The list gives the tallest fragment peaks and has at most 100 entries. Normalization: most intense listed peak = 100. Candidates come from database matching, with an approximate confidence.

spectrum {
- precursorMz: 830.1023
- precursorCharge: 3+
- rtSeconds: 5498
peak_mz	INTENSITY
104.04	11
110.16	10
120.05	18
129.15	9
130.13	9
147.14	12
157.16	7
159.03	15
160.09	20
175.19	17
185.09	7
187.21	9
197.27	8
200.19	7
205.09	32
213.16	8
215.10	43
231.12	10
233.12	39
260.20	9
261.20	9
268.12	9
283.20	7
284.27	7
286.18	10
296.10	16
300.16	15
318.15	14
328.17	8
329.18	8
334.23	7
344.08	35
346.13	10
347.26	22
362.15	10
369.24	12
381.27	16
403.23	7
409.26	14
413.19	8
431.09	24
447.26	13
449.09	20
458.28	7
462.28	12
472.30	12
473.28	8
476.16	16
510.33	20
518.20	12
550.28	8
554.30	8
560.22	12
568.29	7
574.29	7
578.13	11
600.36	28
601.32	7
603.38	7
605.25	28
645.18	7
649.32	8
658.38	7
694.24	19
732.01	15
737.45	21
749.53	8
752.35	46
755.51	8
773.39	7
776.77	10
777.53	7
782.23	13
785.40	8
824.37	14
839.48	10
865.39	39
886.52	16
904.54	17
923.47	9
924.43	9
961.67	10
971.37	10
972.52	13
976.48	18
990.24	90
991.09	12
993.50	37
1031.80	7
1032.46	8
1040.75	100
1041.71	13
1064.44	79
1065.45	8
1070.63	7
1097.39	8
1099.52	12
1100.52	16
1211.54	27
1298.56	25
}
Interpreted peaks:
175.19 y1
472.30 y4
600.36 y5
737.45 y6
369.24 y6^2
923.47 y7
462.28 y7^2
782.23 y12^2
839.48 y13^2
560.22 y13^3
961.67 y15^2
990.24 y16^2
1040.75 y17^2
694.24 y17^3
1097.39 y18^2
732.01 y18^3
755.51 y19^3
296.10 b3
409.26 b4
205.09 b4^2
510.33 b5
157.16 y1-H2O
550.28 b6-NH3
1064.44 b10-H2O
268.12 a3
381.27 a4
824.37 p-H2O^3
110.16 imm(H)
159.03 imm(W)
601.32 y5 isotope
1065.45 b10-H2O isotope
ID: [-17.0265]-QLALTGDEDRLQLEWHQALLR
Reliability: very high, 99%
Modified residues: cyclisation to pyroglutamate on the N-terminus
Precursor mass error: -0.8 ppm
Explained intensity: 41%
Cleavages seen: 12 of 20
Order not fixed by the main ion series: Q1-L2, D7-E8, R10-E14, A18-L20

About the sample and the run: organism=Salmonella phage SPN3US. The sample: material: cells; medium: M9CA medium with glucose. Digestion: trypsin. The spectra were recorded on Orbitrap Fusion Lumos. Expect fragment mass errors of up to 0.5 m/z.